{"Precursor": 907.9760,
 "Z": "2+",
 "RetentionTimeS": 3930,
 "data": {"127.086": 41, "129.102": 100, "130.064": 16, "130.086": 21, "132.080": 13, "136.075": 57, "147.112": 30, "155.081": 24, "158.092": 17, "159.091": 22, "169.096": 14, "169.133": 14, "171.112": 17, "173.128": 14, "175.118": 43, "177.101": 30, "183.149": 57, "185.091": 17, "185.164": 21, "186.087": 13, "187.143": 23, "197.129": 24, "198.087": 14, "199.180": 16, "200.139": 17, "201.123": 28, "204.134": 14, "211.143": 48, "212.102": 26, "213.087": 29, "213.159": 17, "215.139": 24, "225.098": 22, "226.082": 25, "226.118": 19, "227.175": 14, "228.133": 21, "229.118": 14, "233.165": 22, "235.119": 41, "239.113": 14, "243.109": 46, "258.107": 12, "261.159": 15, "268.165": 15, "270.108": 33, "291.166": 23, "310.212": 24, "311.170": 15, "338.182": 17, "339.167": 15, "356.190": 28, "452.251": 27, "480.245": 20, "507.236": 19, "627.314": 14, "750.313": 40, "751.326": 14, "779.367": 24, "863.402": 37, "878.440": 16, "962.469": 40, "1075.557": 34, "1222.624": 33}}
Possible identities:
- IPDGPIFLVIGGEGTC(pam)R (70%)
Annotated peaks: 158.092 y1-NH3, 175.118 y1, 183.149 a2, 211.143 b2, 228.133 int(IGG), 268.165 int(GPI), 270.108 int(PDG), 452.251 a5, 480.245 b5, 507.236 y4, 627.314 int(PDGPIF), 750.313 y7, 863.402 y8, 962.469 y9, 1075.557 y10, 1222.624 y11

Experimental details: Protease used: trypsin. Fragmentation type: HCD.